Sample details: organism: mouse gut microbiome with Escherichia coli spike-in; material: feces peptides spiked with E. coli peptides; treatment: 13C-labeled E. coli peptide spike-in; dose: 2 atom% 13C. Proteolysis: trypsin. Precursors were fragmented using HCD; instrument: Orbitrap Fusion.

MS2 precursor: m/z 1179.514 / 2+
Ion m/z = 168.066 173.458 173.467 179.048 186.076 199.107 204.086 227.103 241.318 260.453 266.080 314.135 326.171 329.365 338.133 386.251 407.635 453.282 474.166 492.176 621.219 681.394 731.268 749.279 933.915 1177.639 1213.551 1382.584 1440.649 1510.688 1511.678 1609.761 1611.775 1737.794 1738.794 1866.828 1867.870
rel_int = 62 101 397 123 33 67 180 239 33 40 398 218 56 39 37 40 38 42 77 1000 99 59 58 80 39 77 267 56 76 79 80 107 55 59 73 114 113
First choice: INKPEVQC(cam)EDPEAVQEPESC(cam)
Confidence: fairly confident
Calculated mass: 2357.0151 Da | Explained intensity: 67% | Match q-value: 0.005 | Termini: one end was not made by the enzyme | Order not fixed by the main ion series: I1-P4, E5-V6, Q7-D10, P11-A13, P17-E18
Annotated peaks: y_1 +C(cam) at 179.048, y_2 +S at 266.080, y_4 +PE at 492.176, y_5 +E at 621.219, y_6 +Q at 749.279, b_4 at 453.282, b_6 +EV at 681.394, b_10 at 1213.551, b_13 +PEA at 1510.688, b_14 +V at 1609.761, b_15 +Q at 1737.794, y_4-H2O at 474.166, y_6-H2O at 731.268, internal PE-CO at 199.107, internal PE at 227.103, internal PES at 314.135, internal PEV at 326.171, b_13 M+1 at 1511.678, b_15 M+1 at 1738.794